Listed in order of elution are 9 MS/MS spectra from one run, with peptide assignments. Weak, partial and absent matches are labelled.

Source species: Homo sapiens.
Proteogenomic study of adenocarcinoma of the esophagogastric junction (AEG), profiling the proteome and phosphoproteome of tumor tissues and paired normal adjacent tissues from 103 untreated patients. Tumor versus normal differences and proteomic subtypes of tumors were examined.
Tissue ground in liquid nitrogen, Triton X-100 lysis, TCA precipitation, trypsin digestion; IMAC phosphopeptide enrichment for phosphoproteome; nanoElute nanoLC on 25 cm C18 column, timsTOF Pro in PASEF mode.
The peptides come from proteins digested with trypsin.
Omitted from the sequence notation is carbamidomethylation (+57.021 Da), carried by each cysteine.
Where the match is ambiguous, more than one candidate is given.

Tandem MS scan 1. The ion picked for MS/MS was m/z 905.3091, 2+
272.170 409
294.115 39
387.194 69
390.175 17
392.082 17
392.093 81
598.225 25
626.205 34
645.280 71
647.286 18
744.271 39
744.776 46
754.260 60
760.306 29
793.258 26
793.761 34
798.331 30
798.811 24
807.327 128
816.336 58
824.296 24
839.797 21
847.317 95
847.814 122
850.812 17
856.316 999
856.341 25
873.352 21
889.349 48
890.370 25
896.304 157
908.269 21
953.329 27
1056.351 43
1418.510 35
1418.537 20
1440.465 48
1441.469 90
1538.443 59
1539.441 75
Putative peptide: HSS(ph)PHQS(ph)EDEEDPR (almost certain, 99%)
Annotation:
272.170 409 y2
294.115 39 b3-H3PO4
387.194 69 y3
390.175 17 ?
392.082 17 ?
392.093 81 b3
598.225 25 ?
626.205 34 b5
645.280 71 y5
647.286 18 ?
744.271 39 y12-H3PO4++
744.776 46 y12-H3PO4++ isotope
754.260 60 b6
760.306 29 y6
793.258 26 y12++
793.761 34 y12++ isotope
798.331 30 ?
798.811 24 ?
807.327 128 ?
816.336 58 ?
824.296 24 ?
839.797 21 ?
847.317 95 ?
847.814 122 ?
850.812 17 ?
856.316 999 precursor-H3PO4++
856.341 25 ?
873.352 21 ?
889.349 48 y7
890.370 25 ?
896.304 157 precursor-H2O++
908.269 21 ?
953.329 27 ?
1056.351 43 y8
1418.510 35 y11
1418.537 20 ?
1440.465 48 b12-H3PO4
1441.469 90 ?
1538.443 59 b12
1539.441 75 b12 isotope

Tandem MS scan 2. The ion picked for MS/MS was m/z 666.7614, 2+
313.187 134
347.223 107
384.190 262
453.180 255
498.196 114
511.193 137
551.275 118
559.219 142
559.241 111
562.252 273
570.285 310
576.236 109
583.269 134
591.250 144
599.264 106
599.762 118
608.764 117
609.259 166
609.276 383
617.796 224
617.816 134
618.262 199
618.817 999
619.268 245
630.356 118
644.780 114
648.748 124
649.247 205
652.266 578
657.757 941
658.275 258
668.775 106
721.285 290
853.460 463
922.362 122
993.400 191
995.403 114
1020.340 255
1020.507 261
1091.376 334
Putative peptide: QIASNS(ph)PGS(ph)SPK (more likely than not, 75%); else QIASNS(ph)PGSS(ph)PK (less likely, 10%)
Annotation, assuming the first:
313.187 134 b3
347.223 107 ?
384.190 262 ?
453.180 255 ?
498.196 114 y4
511.193 137 ?
551.275 118 ?
559.219 142 ?
559.241 111 ?
562.252 273 ?
570.285 310 ?
576.236 109 ?
583.269 134 ?
591.250 144 ?
599.264 106 ?
599.762 118 ?
608.764 117 ?
609.259 166 ?
609.276 383 ?
617.796 224 ?
617.816 134 ?
618.262 199 ?
618.817 999 ?
619.268 245 ?
630.356 118 ?
644.780 114 ?
648.748 124 ?
649.247 205 ?
652.266 578 y6
657.757 941 precursor-H2O++
658.275 258 ?
668.775 106 ?
721.285 290 y7-H3PO4
853.460 463 ?
922.362 122 y9-H3PO4
993.400 191 y10-H3PO4
995.403 114 ?
1020.340 255 y9
1020.507 261 ?
1091.376 334 y10

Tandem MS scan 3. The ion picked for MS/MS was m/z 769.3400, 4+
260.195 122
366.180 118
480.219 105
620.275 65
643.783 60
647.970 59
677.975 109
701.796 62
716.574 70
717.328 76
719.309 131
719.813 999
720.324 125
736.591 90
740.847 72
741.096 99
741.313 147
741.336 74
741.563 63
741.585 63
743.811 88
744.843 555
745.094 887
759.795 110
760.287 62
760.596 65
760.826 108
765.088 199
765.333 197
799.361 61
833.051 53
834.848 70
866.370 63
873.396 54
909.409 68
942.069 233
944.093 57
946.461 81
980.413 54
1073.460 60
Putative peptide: LHDNPLTDENKEHEADTANMS(ph)DKELK (highly likely, 90%)
Annotation:
260.195 122 y2
366.180 118 b3
480.219 105 b4
620.275 65 b16+++
643.783 60 ?
647.970 59 ?
677.975 109 ?
701.796 62 y12++
716.574 70 ?
717.328 76 y13-H3PO4++
719.309 131 ?
719.813 999 ?
720.324 125 ?
736.591 90 ?
740.847 72 ?
741.096 99 ?
741.313 147 ?
741.336 74 ?
741.563 63 ?
741.585 63 ?
743.811 88 ?
744.843 555 precursor-H3PO4++++
745.094 887 precursor-H3PO4++++ isotope
759.795 110 ?
760.287 62 ?
760.596 65 ?
760.826 108 ?
765.088 199 precursor-NH3++++
765.333 197 precursor-NH3++++ isotope
799.361 61 y6
833.051 53 ?
834.848 70 y14++
866.370 63 ?
873.396 54 ?
909.409 68 ?
942.069 233 y24+++
944.093 57 ?
946.461 81 y8-H3PO4
980.413 54 ?
1073.460 60 ?

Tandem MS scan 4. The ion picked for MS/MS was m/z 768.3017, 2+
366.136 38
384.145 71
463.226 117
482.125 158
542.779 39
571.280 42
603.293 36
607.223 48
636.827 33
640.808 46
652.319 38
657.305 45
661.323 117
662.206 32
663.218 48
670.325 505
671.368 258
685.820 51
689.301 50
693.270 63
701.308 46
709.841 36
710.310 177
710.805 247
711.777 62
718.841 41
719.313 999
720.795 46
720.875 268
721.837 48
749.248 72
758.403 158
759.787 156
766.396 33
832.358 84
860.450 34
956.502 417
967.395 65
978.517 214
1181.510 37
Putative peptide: S(ph)STGS(ph)PTSPLNAEK (less likely, 20%); else SS(ph)TGS(ph)PTSPLNAEK (less likely, 20%); else SST(ph)GS(ph)PTSPLNAEK (less likely, 10%)
Annotation, assuming the first:
366.136 38 ?
384.145 71 ?
463.226 117 ?
482.125 158 b5-H3PO4
542.779 39 ?
571.280 42 ?
603.293 36 ?
607.223 48 ?
636.827 33 ?
640.808 46 ?
652.319 38 ?
657.305 45 ?
661.323 117 ?
662.206 32 ?
663.218 48 ?
670.325 505 ?
671.368 258 y6
685.820 51 ?
689.301 50 ?
693.270 63 ?
701.308 46 ?
709.841 36 ?
710.310 177 ?
710.805 247 ?
711.777 62 ?
718.841 41 ?
719.313 999 precursor-H3PO4++
720.795 46 ?
720.875 268 ?
721.837 48 ?
749.248 72 ?
758.403 158 y7
759.787 156 precursor-NH3++
766.396 33 ?
832.358 84 ?
860.450 34 ?
956.502 417 y9
967.395 65 ?
978.517 214 ?
1181.510 37 ?

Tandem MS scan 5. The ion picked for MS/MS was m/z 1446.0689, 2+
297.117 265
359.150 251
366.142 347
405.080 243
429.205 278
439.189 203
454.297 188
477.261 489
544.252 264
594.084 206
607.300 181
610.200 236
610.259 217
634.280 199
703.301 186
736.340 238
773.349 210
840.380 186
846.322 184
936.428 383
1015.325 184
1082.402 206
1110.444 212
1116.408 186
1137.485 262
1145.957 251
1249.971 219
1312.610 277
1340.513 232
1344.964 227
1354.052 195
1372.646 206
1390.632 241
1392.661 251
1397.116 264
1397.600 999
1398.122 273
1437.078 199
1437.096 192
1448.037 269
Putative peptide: ALFKPPEDS(ph)QDDESDSDAEEEQTTK (less likely, 25%); else ALFKPPEDSQDDES(ph)DSDAEEEQTTK (less likely, 25%)
Annotation, assuming the first:
297.117 265 ?
359.150 251 ?
366.142 347 ?
405.080 243 ?
429.205 278 ?
439.189 203 ?
454.297 188 ?
477.261 489 y4
544.252 264 ?
594.084 206 ?
607.300 181 ?
610.200 236 ?
610.259 217 ?
634.280 199 ?
703.301 186 b12-H2O++
736.340 238 ?
773.349 210 ?
840.380 186 ?
846.322 184 ?
936.428 383 ?
1015.325 184 ?
1082.402 206 ?
1110.444 212 ?
1116.408 186 ?
1137.485 262 y10
1145.957 251 ?
1249.971 219 ?
1312.610 277 ?
1340.513 232 ?
1344.964 227 ?
1354.052 195 ?
1372.646 206 ?
1390.632 241 ?
1392.661 251 ?
1397.116 264 precursor-H3PO4++
1397.600 999 ?
1398.122 273 ?
1437.078 199 precursor-H2O++
1437.096 192 ?
1448.037 269 ?

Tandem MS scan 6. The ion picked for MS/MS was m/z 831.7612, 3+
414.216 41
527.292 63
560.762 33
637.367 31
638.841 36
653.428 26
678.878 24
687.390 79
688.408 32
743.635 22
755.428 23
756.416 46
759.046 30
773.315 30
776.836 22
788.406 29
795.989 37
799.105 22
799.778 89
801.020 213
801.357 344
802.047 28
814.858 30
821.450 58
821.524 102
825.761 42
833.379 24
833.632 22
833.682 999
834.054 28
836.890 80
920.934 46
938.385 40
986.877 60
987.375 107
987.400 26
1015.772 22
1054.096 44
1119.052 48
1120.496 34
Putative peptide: KKPSVLPAPPEGATPTS(ph)PVGHFAK (about even, 55%); else KKPSVLPAPPEGATPT(ph)SPVGHFAK (less likely, 5%)
Annotation, assuming the first:
414.216 41 ?
527.292 63 ?
560.762 33 y10++
637.367 31 ?
638.841 36 ?
653.428 26 b6
678.878 24 b14-NH3++
687.390 79 b14++
688.408 32 ?
743.635 22 ?
755.428 23 ?
756.416 46 ?
759.046 30 ?
773.315 30 ?
776.836 22 ?
788.406 29 ?
795.989 37 ?
799.105 22 precursor-H3PO4+++
799.778 89 ?
801.020 213 ?
801.357 344 ?
802.047 28 ?
814.858 30 ?
821.450 58 ?
821.524 102 b8
825.761 42 precursor-H2O+++
833.379 24 ?
833.632 22 ?
833.682 999 ?
834.054 28 ?
836.890 80 y16++
920.934 46 y18++
938.385 40 ?
986.877 60 ?
987.375 107 ?
987.400 26 ?
1015.772 22 ?
1054.096 44 ?
1119.052 48 y22++
1120.496 34 ?

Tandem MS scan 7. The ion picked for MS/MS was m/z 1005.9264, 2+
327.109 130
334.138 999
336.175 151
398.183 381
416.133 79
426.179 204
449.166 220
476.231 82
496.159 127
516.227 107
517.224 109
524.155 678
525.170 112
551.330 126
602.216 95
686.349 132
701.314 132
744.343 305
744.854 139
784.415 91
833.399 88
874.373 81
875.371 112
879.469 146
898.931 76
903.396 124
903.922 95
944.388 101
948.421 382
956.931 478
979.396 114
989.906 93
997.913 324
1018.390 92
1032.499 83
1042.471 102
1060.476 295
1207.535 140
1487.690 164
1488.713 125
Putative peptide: CS(ph)PVPGLSSS(ph)PSGSPLHGK (less likely, 35%); else CS(ph)PVPGLSS(ph)SPSGSPLHGK (less likely, 10%); else CS(ph)PVPGLS(ph)SSPSGSPLHGK (less likely, 10%)
Annotation, assuming the first:
327.109 130 b3-H3PO4
334.138 999 ?
336.175 151 ?
398.183 381 ?
416.133 79 ?
426.179 204 b4-H3PO4
449.166 220 ?
476.231 82 ?
496.159 127 a4
516.227 107 ?
517.224 109 ?
524.155 678 b4
525.170 112 ?
551.330 126 y5
602.216 95 ?
686.349 132 ?
701.314 132 ?
744.343 305 y15++
744.854 139 ?
784.415 91 ?
833.399 88 y17-H2O++
874.373 81 ?
875.371 112 ?
879.469 146 y9
898.931 76 ?
903.396 124 ?
903.922 95 ?
944.388 101 ?
948.421 382 ?
956.931 478 precursor-H3PO4++
979.396 114 ?
989.906 93 ?
997.913 324 ?
1018.390 92 ?
1032.499 83 ?
1042.471 102 ?
1060.476 295 ?
1207.535 140 ?
1487.690 164 y15
1488.713 125 ?

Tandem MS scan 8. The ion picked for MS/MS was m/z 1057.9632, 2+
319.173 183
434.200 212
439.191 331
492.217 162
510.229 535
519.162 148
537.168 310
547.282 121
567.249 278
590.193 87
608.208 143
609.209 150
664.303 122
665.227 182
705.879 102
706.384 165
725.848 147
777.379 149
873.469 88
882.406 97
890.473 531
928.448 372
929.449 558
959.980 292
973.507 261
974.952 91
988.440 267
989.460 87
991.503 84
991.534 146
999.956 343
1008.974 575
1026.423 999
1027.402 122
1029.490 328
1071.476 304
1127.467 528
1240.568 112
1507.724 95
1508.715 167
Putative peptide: S(ph)PSGGAAGPLLTPSQS(ph)LDGSR (about even, 40%); else S(ph)PSGGAAGPLLTPS(ph)QSLDGSR (less likely, 30%); else SPS(ph)GGAAGPLLTPSQS(ph)LDGSR (less likely, 15%); else SPS(ph)GGAAGPLLTPS(ph)QSLDGSR (less likely, 10%)
Annotation, assuming the first:
319.173 183 y3
434.200 212 y4
439.191 331 b6-H3PO4
492.217 162 ?
510.229 535 b7-H3PO4
519.162 148 b6-H2O
537.168 310 b6
547.282 121 y5
567.249 278 b8-H3PO4
590.193 87 b7-H2O
608.208 143 b7
609.209 150 ?
664.303 122 b9-H3PO4
665.227 182 b8
705.879 102 ?
706.384 165 ?
725.848 147 y13++
777.379 149 b10-H3PO4
873.469 88 ?
882.406 97 y18++
890.473 531 b11-H3PO4
928.448 372 y9-H3PO4
929.449 558 ?
959.980 292 ?
973.507 261 ?
974.952 91 ?
988.440 267 b11
989.460 87 ?
991.503 84 ?
991.534 146 b12-H3PO4
999.956 343 ?
1008.974 575 precursor-H3PO4++
1026.423 999 y9
1027.402 122 ?
1029.490 328 y10-H3PO4
1071.476 304 b12-H2O
1127.467 528 y10
1240.568 112 y11
1507.724 95 y14
1508.715 167 y14 isotope

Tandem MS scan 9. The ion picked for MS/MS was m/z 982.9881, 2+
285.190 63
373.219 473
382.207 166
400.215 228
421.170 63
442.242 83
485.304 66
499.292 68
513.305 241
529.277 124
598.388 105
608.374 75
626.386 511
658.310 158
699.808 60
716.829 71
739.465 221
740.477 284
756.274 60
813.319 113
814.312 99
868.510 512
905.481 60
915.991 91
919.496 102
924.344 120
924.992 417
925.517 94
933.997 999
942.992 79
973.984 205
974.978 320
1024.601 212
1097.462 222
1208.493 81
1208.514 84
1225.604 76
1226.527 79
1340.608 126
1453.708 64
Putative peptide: KGVDLLLEGVQGESS(ph)PTR (highly likely, 95%)
Annotation:
285.190 63 b3
373.219 473 y3
382.207 166 b4-H2O
400.215 228 b4
421.170 63 ?
442.242 83 y4-H3PO4
485.304 66 a5
499.292 68 ?
513.305 241 b5
529.277 124 y5-H3PO4
598.388 105 a6
608.374 75 b6-H2O
626.386 511 b6
658.310 158 y6-H3PO4
699.808 60 ?
716.829 71 ?
739.465 221 b7
740.477 284 ?
756.274 60 ?
813.319 113 y7
814.312 99 ?
868.510 512 b8
905.481 60 ?
915.991 91 ?
919.496 102 ?
924.344 120 y8-NH3
924.992 417 ?
925.517 94 ?
933.997 999 precursor-H3PO4++
942.992 79 ?
973.984 205 precursor-H2O++
974.978 320 ?
1024.601 212 b10
1097.462 222 y10
1208.493 81 y11-H2O
1208.514 84 ?
1225.604 76 ?
1226.527 79 y11
1340.608 126 ?
1453.708 64 ?